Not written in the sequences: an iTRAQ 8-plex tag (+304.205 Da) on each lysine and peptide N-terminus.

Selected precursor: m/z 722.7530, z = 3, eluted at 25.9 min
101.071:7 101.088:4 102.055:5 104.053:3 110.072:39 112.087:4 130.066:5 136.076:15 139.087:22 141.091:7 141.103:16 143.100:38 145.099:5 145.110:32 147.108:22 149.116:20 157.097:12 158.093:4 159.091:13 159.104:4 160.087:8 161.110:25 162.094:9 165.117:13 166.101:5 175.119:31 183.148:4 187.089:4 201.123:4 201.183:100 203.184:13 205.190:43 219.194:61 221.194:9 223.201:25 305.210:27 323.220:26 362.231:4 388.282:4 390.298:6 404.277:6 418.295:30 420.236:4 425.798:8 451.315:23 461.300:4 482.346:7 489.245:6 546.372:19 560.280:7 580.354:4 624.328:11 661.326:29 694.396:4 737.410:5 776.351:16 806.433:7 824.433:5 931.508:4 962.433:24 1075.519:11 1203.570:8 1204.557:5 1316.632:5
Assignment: IKLQIWDTAGQER, 65%; alternatively IKLQLWDTAGQER, 25%; alternatively IKIQLWDTAGQER, 5%
The I/L forms fit the peaks equally well.
Observed mass: 2165.237 Da
Ions assigned (first sequence):
- 101.071: Imm-Q
- 102.055: Imm-E
- 112.087: Imm-R-NH3
- 158.093: y1-NH3
- 159.091: Imm-W
- 175.119: y1
- 305.210: intact tag
- 390.298: a1
- 418.295: b1
- 425.798: b2++
- 482.346: b3++
- 489.245: y4
- 546.372: b4++
- 560.280: y5
- 661.326: y6
- 776.351: y7
- 962.433: y8
- 1075.519: y9
- 1203.570: y10

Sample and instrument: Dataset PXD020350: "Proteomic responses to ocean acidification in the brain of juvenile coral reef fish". The sample was sourced from Acanthochromis polyacanthus. The sample: material: whole brain; time: juvenile, 5 weeks old; extract: protein, tryptic peptides, SCX fractionated; mixed channels: control and elevated CO2 (short-term, long-term, inter-generational) for sensitive and tolerant parental phenotypes. Cleavage enzyme: trypsin. Mass spectrometer: Q Exactive HF.